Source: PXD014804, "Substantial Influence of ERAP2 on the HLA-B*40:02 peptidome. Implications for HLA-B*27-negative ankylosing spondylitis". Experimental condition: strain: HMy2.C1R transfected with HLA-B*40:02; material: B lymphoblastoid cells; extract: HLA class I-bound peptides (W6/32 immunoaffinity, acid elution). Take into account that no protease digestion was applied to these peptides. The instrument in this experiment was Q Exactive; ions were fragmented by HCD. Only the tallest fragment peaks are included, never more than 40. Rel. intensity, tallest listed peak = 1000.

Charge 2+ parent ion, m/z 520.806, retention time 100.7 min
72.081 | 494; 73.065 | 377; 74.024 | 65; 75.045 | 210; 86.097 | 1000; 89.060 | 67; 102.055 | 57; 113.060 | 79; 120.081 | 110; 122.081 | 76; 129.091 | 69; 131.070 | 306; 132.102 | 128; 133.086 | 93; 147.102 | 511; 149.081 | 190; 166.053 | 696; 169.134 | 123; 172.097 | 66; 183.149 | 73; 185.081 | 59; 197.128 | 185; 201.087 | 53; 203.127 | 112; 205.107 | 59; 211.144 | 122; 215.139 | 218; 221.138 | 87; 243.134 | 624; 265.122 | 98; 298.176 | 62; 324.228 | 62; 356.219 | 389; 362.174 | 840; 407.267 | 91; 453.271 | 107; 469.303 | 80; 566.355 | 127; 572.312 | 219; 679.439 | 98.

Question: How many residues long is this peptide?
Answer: It contains 9 residues.

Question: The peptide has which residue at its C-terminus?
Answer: Methionine, i.e. M.

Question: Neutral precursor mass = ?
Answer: The value is 1039.597 Da, the product of (m/z − 1.00728) and 2.

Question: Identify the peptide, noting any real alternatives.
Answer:
1) IEILPLPVM[+15.9949] | 0.99

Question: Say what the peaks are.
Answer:
86.097: imm. L/I
362.174: y3+
166.053: y1+
243.134: b2+
72.081: imm. V
356.219: b3+
572.312: y5+
215.139: a2+
197.128: PV internal
566.355: b5+
169.134: PV-CO internal
211.144: LP internal
453.271: EILP internal
265.122: y2+
679.439: b6+
407.267: PLPV internal
469.303: b4+
183.149: LP-CO internal
298.176: y3-CH4SO+
324.228: ILP internal
102.055: imm. E